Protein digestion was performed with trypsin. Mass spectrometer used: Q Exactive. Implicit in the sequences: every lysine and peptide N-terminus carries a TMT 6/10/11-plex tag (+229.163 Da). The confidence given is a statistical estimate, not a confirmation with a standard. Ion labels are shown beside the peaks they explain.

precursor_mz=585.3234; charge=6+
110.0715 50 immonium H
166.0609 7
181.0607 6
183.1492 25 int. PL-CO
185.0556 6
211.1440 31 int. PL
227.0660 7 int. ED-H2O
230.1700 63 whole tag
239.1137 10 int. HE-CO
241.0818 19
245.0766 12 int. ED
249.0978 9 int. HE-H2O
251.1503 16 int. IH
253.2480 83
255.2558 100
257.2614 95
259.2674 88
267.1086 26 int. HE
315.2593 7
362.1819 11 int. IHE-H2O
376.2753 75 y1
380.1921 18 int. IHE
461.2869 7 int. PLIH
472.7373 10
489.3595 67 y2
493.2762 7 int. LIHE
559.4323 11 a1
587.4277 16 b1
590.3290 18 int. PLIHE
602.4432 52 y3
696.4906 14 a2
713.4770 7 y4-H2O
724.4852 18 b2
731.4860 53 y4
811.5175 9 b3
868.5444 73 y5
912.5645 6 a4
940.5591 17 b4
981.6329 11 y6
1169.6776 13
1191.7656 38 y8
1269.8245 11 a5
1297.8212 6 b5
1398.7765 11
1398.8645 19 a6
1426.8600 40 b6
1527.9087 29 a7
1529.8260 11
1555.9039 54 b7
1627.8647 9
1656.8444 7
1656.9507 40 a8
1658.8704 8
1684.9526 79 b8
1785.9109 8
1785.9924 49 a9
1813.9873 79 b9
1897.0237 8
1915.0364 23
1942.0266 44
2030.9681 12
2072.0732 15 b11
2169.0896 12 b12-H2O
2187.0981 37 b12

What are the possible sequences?
KHSEKEEEEEEDEPLIHEIIK
Conf.: firm, 99%

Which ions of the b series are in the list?
b1, b2, b3, b4, b5, b6, b7, b8, b9, b11 and b12.

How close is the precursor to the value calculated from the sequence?
Computed m/z 585.3233, giving +0.1 ppm error.

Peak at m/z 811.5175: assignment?
m/z 811.5175 is b3: the first 3 residues (KHS), charge 1+.

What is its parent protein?
Cupin type-1 domain-containing protein (KIW84_061704, A0A9D4W4Y0, Pisum sativum), residues 329 to 349.